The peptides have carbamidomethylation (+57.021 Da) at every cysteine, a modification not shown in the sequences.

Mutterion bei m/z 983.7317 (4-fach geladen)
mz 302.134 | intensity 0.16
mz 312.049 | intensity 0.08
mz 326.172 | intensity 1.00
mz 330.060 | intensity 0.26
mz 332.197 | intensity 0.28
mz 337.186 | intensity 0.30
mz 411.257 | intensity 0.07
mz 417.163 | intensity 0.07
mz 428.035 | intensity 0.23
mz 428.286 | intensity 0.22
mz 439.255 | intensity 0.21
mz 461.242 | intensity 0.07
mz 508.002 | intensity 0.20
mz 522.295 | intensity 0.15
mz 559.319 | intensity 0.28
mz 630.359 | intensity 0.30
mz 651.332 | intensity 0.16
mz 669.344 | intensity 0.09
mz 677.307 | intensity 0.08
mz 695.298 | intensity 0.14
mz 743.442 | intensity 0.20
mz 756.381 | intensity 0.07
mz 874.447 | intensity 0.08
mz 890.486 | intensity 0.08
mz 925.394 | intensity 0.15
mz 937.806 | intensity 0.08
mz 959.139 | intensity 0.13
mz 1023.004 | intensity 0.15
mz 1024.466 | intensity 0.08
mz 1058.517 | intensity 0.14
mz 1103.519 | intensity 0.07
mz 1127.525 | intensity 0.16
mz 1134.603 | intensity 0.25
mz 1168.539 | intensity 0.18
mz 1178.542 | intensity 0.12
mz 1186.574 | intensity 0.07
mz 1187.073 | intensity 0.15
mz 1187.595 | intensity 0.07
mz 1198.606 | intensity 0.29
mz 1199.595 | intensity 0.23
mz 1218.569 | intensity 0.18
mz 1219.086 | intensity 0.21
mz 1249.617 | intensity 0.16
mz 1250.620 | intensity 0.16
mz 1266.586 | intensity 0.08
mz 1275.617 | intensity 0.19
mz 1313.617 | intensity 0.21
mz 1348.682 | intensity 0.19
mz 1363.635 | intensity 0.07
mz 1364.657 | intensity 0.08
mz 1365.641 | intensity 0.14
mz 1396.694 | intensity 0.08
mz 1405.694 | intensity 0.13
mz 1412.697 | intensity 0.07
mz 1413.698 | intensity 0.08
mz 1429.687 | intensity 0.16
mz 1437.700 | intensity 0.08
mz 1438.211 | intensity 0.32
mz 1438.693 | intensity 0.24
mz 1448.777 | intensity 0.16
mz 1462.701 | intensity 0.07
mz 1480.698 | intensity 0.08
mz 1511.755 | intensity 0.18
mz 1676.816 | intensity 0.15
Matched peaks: int. AET at 302.134; int. PVE at 326.172; b3 at 332.197; int. AETD at 417.163; int. PVEI at 439.255; b4 at 461.242; int. PVPVE at 522.295; y5 at 559.319; y6 at 630.359; int. PVEITE at 669.344; b6 at 677.307; y7 at 743.442; y14^2+ at 756.381; y16^2+ at 874.447; y8 at 890.486; b10 at 1058.517; y20^2+ at 1103.519; y11-CH4SO at 1134.603; y22-CH4SO^2+ at 1186.574; y22-CH4SO^2+ M+1 at 1187.073; y11 at 1198.606; y22^2+ at 1218.569; y23-NH3^2+ at 1266.586; y12 at 1313.617; y26-CH4SO^2+ at 1405.694; y13 at 1412.697; y13 M+1 at 1413.698; y26^2+ at 1437.700; y14 at 1511.755; y31-H2O^2+ at 1676.816
Best candidate: FLAETDQGPVPVEITEVEDDHVVVDGNHM(+15.99)LAGQNLK
Probability correct: 90%
Modifications: oxidation on M29 | Chemical formula: C170H267N45O60S | Error: +0.8 ppm | Explained intensity: 50% | Bond coverage: 15 of 35 | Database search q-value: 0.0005 | Neutral mass: 3930.898 Da | Order not fixed by the main ion series: F1-A3, T5-D6, Q7-V10, P11-I14, T15-E16, V17-D20, H21-V22, G26-H28, G32-K36

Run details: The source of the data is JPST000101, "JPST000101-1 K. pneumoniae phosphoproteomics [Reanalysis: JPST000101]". The biological source of the sample is Klebsiella pneumoniae. The digestion used trypsin. Instrument: TripleTOF 5600.